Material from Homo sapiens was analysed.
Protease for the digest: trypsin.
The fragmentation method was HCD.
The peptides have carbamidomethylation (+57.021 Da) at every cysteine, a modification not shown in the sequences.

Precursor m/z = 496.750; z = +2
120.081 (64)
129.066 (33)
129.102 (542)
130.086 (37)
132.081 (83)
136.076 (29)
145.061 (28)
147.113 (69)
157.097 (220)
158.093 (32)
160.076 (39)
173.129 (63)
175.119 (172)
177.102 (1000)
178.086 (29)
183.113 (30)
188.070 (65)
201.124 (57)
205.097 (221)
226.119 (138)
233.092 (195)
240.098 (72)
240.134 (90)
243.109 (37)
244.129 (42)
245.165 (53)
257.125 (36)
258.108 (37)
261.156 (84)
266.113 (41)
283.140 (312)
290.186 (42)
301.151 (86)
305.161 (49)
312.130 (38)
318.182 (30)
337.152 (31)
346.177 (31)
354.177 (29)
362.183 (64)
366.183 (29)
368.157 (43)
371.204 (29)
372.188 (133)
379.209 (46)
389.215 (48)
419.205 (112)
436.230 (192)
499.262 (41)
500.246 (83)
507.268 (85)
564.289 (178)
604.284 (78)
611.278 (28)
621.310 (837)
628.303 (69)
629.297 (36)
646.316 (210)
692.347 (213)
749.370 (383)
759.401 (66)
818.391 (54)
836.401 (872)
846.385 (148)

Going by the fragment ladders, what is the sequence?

The neutral mass is 991.485 Da for the 2+ precursor at m/z 496.750.

The y series is read from the C-terminus and starts from water plus a proton (19.018):
y1 175.119: +156.101 = R
y3 379.209: +204.090 = a mass that would fit F + G
y4 436.230: +57.021 = G
y5 507.268: +71.038 = A
y6 564.289: +57.021 = G
y7 621.310: +57.021 = G
y8 692.347: +71.037 = A
y9 749.370: +57.023 = G
y10 836.401: +87.031 = S
Last y ion to MH+: 156.09 = a mass that would fit R, or G + V

The b series goes from the N-terminus, and its starting value is a proton (1.007):
b? 157.097: +156.090 = a mass that would fit R, or G + V
b? 244.129: +87.032 = S
b? 301.151: +57.022 = G
b? 372.188: +71.037 = A

These singly charged ions give only part of the sequence: <gap 156.090>SGAGGAG<gap 204.090>R.

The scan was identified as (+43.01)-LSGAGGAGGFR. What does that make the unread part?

(+43.01)-L weighs 156.090, for the gap of 156.090.
GF weighs 204.090, for the gap of 204.090.
The peptide's calculated mass is 991.484 Da.

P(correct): 99%
Fragment annotation: 175.119: y1; 379.209: y3; 436.230: y4; 507.268: y5; 564.289: y6; 621.310: y7; 692.347: y8; 749.370: y9; 836.401: y10; 157.097: b1; 244.129: b2; 301.151: b3; 372.188: b4; 158.093: y1-NH3; 305.161: y2-NH3; 362.183: y3-NH3; 419.205: y4-NH3; 604.284: y7-NH3; 226.119: b2-H2O; 283.140: b3-H2O; 354.177: b4-H2O; 129.102: a1; 129.066: internal GA; 145.061: internal SG; 177.102: internal GF-CO; 205.097: internal GF; 243.109: internal GAGG; 257.125: internal AGGA; 120.081: imm(F)